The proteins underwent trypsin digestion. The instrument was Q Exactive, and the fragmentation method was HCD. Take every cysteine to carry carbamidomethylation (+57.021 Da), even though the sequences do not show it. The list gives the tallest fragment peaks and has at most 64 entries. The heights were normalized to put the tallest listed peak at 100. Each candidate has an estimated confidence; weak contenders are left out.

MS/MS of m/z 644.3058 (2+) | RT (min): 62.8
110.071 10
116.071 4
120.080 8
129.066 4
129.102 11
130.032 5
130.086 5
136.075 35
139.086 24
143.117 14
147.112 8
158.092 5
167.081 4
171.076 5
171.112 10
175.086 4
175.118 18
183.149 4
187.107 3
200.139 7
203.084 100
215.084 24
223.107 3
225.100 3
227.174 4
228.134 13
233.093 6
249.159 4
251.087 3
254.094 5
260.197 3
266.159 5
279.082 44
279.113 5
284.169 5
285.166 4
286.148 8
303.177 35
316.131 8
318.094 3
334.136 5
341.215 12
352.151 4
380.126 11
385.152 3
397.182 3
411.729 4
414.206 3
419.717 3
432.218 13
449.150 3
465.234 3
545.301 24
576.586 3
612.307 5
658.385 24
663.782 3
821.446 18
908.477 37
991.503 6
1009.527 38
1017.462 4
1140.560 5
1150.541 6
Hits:
1. M[Oxidation]MTSYIIEQR (fairly high, 90%)
2. MM[Oxidation]TSYIIEQR (very low, 10%)
The fragments leave the site open.
Chemical formula: C54H90N14O18S2; Monoisotopic mass: 1286.5999 Da; Precursor mass error: -2.2 ppm; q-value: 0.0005; Measured neutral mass: 1286.597 Da; Order taken from the database: none
Assignments (top candidate): immonium Y = 136.075; y1-17 = 158.092; y1 = 175.118; b2-64 = 215.084; int. II = 227.174; int. MT = 233.093; a2 = 251.087; b2 = 279.082; y2-18 = 285.166; y2-17 = 286.148; y2 = 303.177; b3-64 = 316.131; int. TSY-18 = 334.136; int. TSY = 352.151; b3 = 380.126; y3-18 = 414.206; y3 = 432.218; b4-18 = 449.150; int. TSYI = 465.234; y4 = 545.301; p-64^2 = 612.307; y5 = 658.385; y6 = 821.446; y7 = 908.477; y8 = 1009.527; y9 = 1140.560